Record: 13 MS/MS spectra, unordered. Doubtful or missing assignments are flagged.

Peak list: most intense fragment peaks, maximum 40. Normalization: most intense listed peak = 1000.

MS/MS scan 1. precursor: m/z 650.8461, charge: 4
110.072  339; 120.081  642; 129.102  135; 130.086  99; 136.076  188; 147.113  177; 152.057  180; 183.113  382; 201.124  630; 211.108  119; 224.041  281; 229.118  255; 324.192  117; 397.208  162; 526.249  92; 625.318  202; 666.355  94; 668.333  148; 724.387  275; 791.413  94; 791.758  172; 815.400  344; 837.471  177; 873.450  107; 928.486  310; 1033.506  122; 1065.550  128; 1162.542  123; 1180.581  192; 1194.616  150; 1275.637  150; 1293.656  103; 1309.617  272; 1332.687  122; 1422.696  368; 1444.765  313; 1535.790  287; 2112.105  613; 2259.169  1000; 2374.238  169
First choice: EVIFGIRPEDIHDELIVVESYK, 0.99
Peak assignments: H immonium at 110.072, F immonium at 120.081, y1-H2O at 129.102, y1-NH3 at 130.086, Y immonium at 136.076, y1 at 147.113, a2 at 201.124, b2-H2O at 211.108, b2 at 229.118, b3-H2O at 324.192, y3 at 397.208, y4 at 526.249, y5 at 625.318, y6 at 724.387, y20+++ at 791.413, y7 at 837.471, b15-H2O++ at 873.450, y10 at 1194.616, y12 at 1444.765, y18 at 2112.105, y19 at 2259.169

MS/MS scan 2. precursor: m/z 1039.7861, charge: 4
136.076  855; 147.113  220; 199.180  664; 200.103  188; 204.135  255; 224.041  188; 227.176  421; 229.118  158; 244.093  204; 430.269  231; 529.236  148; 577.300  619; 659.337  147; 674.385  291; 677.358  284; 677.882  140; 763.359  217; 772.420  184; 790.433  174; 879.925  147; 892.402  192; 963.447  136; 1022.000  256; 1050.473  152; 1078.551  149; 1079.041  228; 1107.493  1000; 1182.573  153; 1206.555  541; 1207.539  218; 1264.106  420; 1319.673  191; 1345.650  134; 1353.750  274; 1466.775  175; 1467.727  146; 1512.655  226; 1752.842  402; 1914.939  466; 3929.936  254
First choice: LLAQAVISGHSIYLYGANELQGVFYEATESKEPFPSVK, 0.90
Peak assignments: Y immonium at 136.076, y1 at 147.113, a2 at 199.180, int(AQ) at 200.103, b2 at 227.176, int(NE) at 244.093, y4 at 430.269, y6 at 674.385, y15++ at 879.925, y18++ at 1022.000, y19++ at 1078.551, y23++ at 1264.106, y12 at 1319.673, y24++ at 1345.650, b13 at 1353.750, y17 at 1914.939, y36 at 3929.936

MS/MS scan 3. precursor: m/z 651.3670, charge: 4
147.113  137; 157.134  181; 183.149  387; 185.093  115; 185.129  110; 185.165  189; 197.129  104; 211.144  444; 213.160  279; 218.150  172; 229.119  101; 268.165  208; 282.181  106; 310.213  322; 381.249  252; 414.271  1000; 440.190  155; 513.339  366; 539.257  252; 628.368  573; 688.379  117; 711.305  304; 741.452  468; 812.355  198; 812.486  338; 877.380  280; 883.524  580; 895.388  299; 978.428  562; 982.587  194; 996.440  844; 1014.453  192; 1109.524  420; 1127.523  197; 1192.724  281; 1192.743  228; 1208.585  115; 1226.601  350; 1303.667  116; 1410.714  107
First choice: HSTGGVGDTTTLVLAPLVAALDVPVAK, 0.99
Peak assignments: y1 at 147.113, int(LA-CO) at 157.134, int(PL-CO) at 183.149, int(LA) at 185.129, int(LV-CO) at 185.165, int(VP) at 197.129, int(PL) at 211.144, int(LV) at 213.160, y2 at 218.150, int(LD) at 229.119, int(PVA) at 268.165, int(LAP) at 282.181, int(PLV) at 310.213, int(VLAP) at 381.249, y4 at 414.271, b5 at 440.190, y5 at 513.339, b6 at 539.257, y6 at 628.368, b8 at 711.305, y7 at 741.452, b9 at 812.355, y8 at 812.486, y9 at 883.524, b10-H2O at 895.388, y10 at 982.587, b11-H2O at 996.440, b11 at 1014.453, b12-H2O at 1109.524, b12 at 1127.523, y12 at 1192.724, b13-H2O at 1208.585, b13 at 1226.601, b15 at 1410.714

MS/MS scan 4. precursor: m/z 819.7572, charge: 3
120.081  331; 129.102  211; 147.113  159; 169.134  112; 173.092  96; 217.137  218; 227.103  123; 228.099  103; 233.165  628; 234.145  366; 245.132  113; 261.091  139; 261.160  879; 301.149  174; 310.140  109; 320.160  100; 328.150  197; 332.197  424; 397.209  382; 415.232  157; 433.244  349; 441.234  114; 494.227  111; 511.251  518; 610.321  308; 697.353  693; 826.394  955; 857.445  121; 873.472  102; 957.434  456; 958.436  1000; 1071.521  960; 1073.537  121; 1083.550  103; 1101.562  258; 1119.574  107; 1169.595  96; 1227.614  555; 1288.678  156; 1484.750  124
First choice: IFATPETLTGSLGVIMESVNYSK, 0.99
Peak assignments: F immonium at 120.081, y1-H2O at 129.102, y1 at 147.113, int(AT) at 173.092, int(IM-CO) at 217.137, int(PE) at 227.103, a2 at 233.165, y2 at 234.145, int(IM) at 245.132, int(ME) at 261.091, b2 at 261.160, int(SVN) at 301.149, int(TPE-H2O) at 310.140, int(FAT) at 320.160, int(TPE) at 328.150, b3 at 332.197, y3 at 397.209, b4-H2O at 415.232, b4 at 433.244, int(PETL) at 441.234, y4-NH3 at 494.227, y4 at 511.251, y5 at 610.321, y6 at 697.353, y7 at 826.394, b8 at 873.472, y8 at 957.434, y10 at 1169.595, b13 at 1288.678

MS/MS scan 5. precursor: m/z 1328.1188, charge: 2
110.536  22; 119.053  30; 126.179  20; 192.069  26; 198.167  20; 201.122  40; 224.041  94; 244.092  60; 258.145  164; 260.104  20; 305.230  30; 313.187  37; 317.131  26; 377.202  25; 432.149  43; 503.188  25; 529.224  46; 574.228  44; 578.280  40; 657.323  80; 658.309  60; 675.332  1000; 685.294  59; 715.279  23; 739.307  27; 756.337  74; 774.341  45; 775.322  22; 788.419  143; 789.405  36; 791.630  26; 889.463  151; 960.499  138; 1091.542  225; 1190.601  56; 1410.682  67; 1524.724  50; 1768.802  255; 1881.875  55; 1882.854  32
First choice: SIGMQDAAIDENGYVMATLPSNTEK, 0.99
Peak assignments: b2 at 201.122, int(QD) at 244.092, b3 at 258.145, int(MQ) at 260.104, y3 at 377.202, int(PSNTE) at 529.224, y5 at 578.280, y6-H2O at 657.323, y6-NH3 at 658.309, y6 at 675.332, b7-H2O at 685.294, b8-H2O at 756.337, b8 at 774.341, y7 at 788.419, y8 at 889.463, y9 at 960.499, y10 at 1091.542, y11 at 1190.601, y13 at 1410.682, y14 at 1524.724, y16 at 1768.802, y17 at 1881.875

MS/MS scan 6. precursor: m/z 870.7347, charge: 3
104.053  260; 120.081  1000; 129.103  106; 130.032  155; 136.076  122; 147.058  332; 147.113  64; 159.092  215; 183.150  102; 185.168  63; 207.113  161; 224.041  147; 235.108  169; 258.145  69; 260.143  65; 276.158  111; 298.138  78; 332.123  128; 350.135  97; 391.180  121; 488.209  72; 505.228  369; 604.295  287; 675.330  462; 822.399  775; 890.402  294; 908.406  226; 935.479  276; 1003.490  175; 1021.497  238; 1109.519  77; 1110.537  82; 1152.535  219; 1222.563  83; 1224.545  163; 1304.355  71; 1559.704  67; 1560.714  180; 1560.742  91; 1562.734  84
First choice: IPYFQDGSIMSFDC[+71.0371]LFAVNDEK, 0.90
Peak assignments: M immonium at 104.053, F immonium at 120.081, y1-H2O at 129.103, Y immonium at 136.076, y1 at 147.113, a2 at 183.150, int(SF-CO) at 207.113, int(SF) at 235.108, y2-H2O at 258.145, y2 at 276.158, int(SFD-H2O) at 332.123, int(SFD) at 350.135, y3 at 391.180, y4 at 505.228, y5 at 604.295, y6 at 675.330, y7 at 822.399, b8-H2O at 890.402, b8 at 908.406, y8 at 935.479, b9-H2O at 1003.490, b9 at 1021.497, y9 at 1109.519, b10 at 1152.535, b11-NH3 at 1222.563, y10 at 1224.545

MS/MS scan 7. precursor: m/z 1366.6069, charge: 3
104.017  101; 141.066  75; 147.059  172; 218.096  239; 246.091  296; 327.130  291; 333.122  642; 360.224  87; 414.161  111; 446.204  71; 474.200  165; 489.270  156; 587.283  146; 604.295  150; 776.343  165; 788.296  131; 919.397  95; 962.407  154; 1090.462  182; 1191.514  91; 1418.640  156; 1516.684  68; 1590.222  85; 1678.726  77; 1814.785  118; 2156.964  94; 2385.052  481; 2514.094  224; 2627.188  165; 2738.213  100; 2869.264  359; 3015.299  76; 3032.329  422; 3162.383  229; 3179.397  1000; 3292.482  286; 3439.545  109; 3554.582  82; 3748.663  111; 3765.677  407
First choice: C[+71.0371]ASPNDFIFYNQLEGGNGSVVHSGDNLTGAGEGDDENVK, 0.90
Peak assignments: a1 at 147.059, a2 at 218.096, b2 at 246.091, int(PND) at 327.130, b3 at 333.122, y3 at 360.224, int(SPND) at 414.161, int(PNDF) at 474.200, y4 at 489.270, int(PNDFI) at 587.283, y5 at 604.295, y7 at 776.343, b7-H2O at 788.296, b8 at 919.397, y9 at 962.407, y11 at 1090.462, y12 at 1191.514, y14 at 1418.640, y30++ at 1516.684, y31++ at 1590.222, y18 at 1814.785, y22 at 2156.964, y25 at 2385.052, y26 at 2514.094, y27 at 2627.188, y28-NH3 at 2738.213, y29 at 2869.264, y30-NH3 at 3015.299, y30 at 3032.329, y31-NH3 at 3162.383, y31 at 3179.397, y32 at 3292.482, y33 at 3439.545, y34 at 3554.582, y36-NH3 at 3748.663, y36 at 3765.677

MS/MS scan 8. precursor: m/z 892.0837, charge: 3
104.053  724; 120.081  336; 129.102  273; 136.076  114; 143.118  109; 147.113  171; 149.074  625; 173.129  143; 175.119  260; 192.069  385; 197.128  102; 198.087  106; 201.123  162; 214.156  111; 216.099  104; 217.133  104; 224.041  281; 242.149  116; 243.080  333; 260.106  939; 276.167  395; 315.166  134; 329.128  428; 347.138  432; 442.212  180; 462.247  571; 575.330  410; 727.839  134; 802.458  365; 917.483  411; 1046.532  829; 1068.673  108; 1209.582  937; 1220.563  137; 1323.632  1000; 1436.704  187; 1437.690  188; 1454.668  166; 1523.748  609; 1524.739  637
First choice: EMKPETAGSFAAPFTEDGFSQAVEK, 0.60 / anything else, 0.40
Peak assignments: M immonium at 104.053, F immonium at 120.081, y1-H2O at 129.102, y1 at 147.113, b2-H2O at 243.080, y13++ at 727.839, b12 at 1220.563, y13 at 1454.668

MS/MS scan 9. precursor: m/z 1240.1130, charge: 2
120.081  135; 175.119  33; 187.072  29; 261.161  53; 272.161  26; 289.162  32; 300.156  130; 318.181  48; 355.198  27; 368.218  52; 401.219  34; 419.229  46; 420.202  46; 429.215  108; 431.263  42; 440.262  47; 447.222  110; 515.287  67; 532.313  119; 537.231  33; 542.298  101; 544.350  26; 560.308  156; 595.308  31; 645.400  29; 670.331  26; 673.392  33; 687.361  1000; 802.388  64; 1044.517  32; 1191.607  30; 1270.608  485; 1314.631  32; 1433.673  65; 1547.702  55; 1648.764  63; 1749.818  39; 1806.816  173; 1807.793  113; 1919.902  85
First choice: EGLFLIGTTNYPEEIDPGLMNR, 0.99
Peak assignments: F immonium at 120.081, y1 at 175.119, b2 at 187.072, int(LF) at 261.161, a3 at 272.161, y2 at 289.162, b3 at 300.156, int(GLF) at 318.181, a4 at 419.229, y3 at 420.202, b4-H2O at 429.215, int(GLFL) at 431.263, b4 at 447.222, a5 at 532.313, b5-H2O at 542.298, b5 at 560.308, a6 at 645.400, y6-NH3 at 670.331, b6 at 673.392, y6 at 687.361, y7 at 802.388, y9 at 1044.517, b11-H2O at 1191.607, y11 at 1270.608, y12 at 1433.673, y14 at 1648.764, y15 at 1749.818, y17 at 1919.902

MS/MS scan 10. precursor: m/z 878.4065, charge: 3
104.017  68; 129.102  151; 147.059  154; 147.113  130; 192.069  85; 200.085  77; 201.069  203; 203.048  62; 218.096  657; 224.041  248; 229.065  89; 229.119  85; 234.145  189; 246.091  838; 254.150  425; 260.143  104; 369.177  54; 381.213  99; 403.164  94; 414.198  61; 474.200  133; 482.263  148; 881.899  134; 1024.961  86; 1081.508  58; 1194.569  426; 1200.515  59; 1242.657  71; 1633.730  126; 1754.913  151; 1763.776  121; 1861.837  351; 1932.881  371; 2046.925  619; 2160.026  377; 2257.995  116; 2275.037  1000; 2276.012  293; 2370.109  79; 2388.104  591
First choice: AC[+71.0371]IDLNAVEYNRPMEETMTFSK, 0.90
Peak assignments: y1-H2O at 129.102, y1 at 147.113, a2 at 218.096, int(ID) at 229.119, y2 at 234.145, b2 at 246.091, y3 at 381.213, int(C[+71.0371]ID) at 403.164, int(DLNA) at 414.198, b4 at 474.200, y4 at 482.263, y14++ at 881.899, y20++ at 1194.569, y10 at 1200.515, y13 at 1633.730, y15 at 1861.837, y16 at 1932.881, y17 at 2046.925, y18 at 2160.026, y19-NH3 at 2257.995, y19 at 2275.037, y20-H2O at 2370.109, y20 at 2388.104

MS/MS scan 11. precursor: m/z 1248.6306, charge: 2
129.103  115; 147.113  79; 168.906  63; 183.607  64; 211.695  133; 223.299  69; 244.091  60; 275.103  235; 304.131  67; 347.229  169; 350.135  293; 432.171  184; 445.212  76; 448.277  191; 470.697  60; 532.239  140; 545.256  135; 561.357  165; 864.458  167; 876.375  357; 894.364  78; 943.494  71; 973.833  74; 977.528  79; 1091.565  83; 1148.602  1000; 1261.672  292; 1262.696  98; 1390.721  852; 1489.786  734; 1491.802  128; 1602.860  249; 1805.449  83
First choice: EYGLSTNEIVELGNLC[+71.0371]ELTSLK, 0.90
Peak assignments: y1-H2O at 129.103, y1 at 147.113, int(NE) at 244.091, b2-H2O at 275.103, y3 at 347.229, b3 at 350.135, int(STNE) at 432.171, b4-H2O at 445.212, y4 at 448.277, b5-H2O at 532.239, y5 at 561.357, y7 at 864.458, b8-H2O at 876.375, y8 at 977.528, y9 at 1091.565, y10 at 1148.602, y11 at 1261.672, y12 at 1390.721, y13 at 1489.786, y14 at 1602.860

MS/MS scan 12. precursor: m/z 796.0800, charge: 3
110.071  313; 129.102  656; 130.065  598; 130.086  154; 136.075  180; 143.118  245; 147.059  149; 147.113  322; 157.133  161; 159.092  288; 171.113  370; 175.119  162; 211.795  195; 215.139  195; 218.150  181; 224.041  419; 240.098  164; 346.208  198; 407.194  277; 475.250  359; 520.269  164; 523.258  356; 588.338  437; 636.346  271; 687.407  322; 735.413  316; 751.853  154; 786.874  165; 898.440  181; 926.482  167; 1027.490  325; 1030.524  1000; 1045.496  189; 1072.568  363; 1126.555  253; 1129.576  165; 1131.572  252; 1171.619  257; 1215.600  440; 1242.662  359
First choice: KVETGNEWTVAVEQQVIEQAK, 0.99
Peak assignments: y1-H2O at 129.102, y1-NH3 at 130.086, int(VA-CO) at 143.118, y1 at 147.113, W immonium at 159.092, int(VA) at 171.113, y2 at 218.150, y3 at 346.208, y4 at 475.250, b9++ at 523.258, y5 at 588.338, y6 at 687.407, y8-NH3 at 926.482, b9-H2O at 1027.490, b9 at 1045.496, y9 at 1072.568, b10-H2O at 1126.555, y20++ at 1129.576, y10 at 1171.619, b11 at 1215.600, y11 at 1242.662

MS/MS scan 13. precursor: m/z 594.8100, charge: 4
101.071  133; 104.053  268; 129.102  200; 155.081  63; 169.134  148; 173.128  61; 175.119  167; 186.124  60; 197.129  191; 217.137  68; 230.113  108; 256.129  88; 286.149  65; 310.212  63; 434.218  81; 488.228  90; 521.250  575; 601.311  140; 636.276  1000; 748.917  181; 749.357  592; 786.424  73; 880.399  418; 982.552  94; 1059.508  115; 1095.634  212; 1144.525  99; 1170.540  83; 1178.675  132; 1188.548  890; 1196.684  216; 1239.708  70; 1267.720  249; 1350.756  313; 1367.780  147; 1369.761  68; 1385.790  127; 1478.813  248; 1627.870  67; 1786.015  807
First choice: KC[+71.0371]NALGKPVITATQMLDSMQR, 0.90
Peak assignments: Q immonium at 101.071, M immonium at 104.053, int(PV-CO) at 169.134, y1 at 175.119, int(GK) at 186.124, int(PV) at 197.129, int(TQ) at 230.113, y2-NH3 at 286.149, int(PVI) at 310.212, y3 at 434.218, b4 at 488.228, y4 at 521.250, b5 at 601.311, y5 at 636.276, b14++ at 748.917, y6 at 749.357, b7 at 786.424, y7 at 880.399, b9 at 982.552, b10 at 1095.634, b11-H2O at 1178.675, b11 at 1196.684, b12 at 1267.720, b13-H2O at 1350.756, b14-H2O at 1478.813, b15 at 1627.870

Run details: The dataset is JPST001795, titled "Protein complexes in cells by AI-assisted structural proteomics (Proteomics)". This sample is of Bacillus subtilis subsp. subtilis str. 168 origin. Enzyme: trypsin. Data were collected on Q Exactive.